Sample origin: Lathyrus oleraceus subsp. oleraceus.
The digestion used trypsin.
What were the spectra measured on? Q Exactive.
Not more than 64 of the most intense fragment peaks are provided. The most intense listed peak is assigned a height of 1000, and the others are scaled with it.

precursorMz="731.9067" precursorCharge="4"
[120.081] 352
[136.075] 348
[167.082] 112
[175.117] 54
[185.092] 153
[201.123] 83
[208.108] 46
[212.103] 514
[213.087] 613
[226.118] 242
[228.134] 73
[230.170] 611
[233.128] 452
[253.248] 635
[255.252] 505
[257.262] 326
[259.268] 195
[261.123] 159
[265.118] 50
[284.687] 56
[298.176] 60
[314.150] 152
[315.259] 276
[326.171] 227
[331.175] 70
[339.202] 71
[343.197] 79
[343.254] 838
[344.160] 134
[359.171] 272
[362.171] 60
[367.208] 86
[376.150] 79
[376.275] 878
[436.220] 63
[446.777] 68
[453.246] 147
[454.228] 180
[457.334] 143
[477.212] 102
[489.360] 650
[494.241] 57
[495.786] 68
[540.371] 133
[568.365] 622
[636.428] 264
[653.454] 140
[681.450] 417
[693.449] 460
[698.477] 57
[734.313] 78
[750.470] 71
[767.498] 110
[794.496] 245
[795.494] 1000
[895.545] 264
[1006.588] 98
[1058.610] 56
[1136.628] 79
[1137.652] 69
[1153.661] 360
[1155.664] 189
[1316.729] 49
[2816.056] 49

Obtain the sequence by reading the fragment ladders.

Precursor m/z = 731.9067, charge = 4+, neutral mass = 2923.598 Da.

Start at 19.018 (water plus a proton) and follow the y series from the C-terminus:
y1 376.275: +357.257 = K(+229.16)
y2 489.360: +113.085 = L/I
y3 636.428: +147.068 = F
y4 693.449: +57.021 = G
y5 794.496: +101.047 = T
y6 895.545: +101.049 = T
y7 1058.610: +163.065 = Y
y8 1155.664: +97.054 = P
From: last y ion; to: whole peptide (MH+); difference: 1768.94 = a stretch that the mass alone does not identify

b fragments, read from the N-terminus, starting with one proton (1.007):
b1 343.254: +342.247 = L/I with the terminal +229.16
b3 568.365: +225.111 = a gap (could be P + Q, in either order)
b4 681.450: +113.085 = L/I
b5 795.494: +114.044 = N
b7 1006.588: +211.094 = a gap (could be N + P, in either order)
b8 1153.661: +147.073 = F
b9 1316.729: +163.068 = Y

Across the two ladders, b 1316.729 to the complement of y 1155.664: 453.22 = a stretch that the mass alone does not identify

Combined: [TMT6plex]-L[225.111]LN[211.094]FY[453.22]PYTTGFLK[TMT6plex]. These steps give only the mass of each gap. Leu and Ile weigh the same, so both are written L.

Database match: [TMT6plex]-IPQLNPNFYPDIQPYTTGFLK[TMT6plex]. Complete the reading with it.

225.111: PQ, 225.111 by calculation
211.094: PN, 211.096 by calculation
453.22: PDIQ, 453.222 by calculation
Peptide mass: 2923.589 Da (calculated).

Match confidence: very strong
Explained peaks:
imm. F 120.08
imm. Y 136.08
int PD-CO 185.09
int NP 212.10
int PD 213.09
int PQ 226.12
int LN 228.13
tag ion 230.17
int YP-CO 233.13
int YP 261.12
int YT 265.12
a1 315.26
int PDI 326.17
int PQL 339.20
b1 343.25
int PYT-H2O 344.16
int PNF 359.17
int PYT 362.17
int YPD 376.15
y1 376.28
int PQLN 453.25
int PDIQ 454.23
y2 489.36
a3 540.37
b3 568.37
y3 636.43
a4 653.45
b4 681.45
y4 693.45
int PNFYPD 734.31
a5 767.50
y5 794.50
b5 795.49
y6 895.55
b7 1006.59
y7 1058.61
b8-NH3 1136.63
y8-H2O 1137.65
b8 1153.66
y8 1155.66
b9 1316.73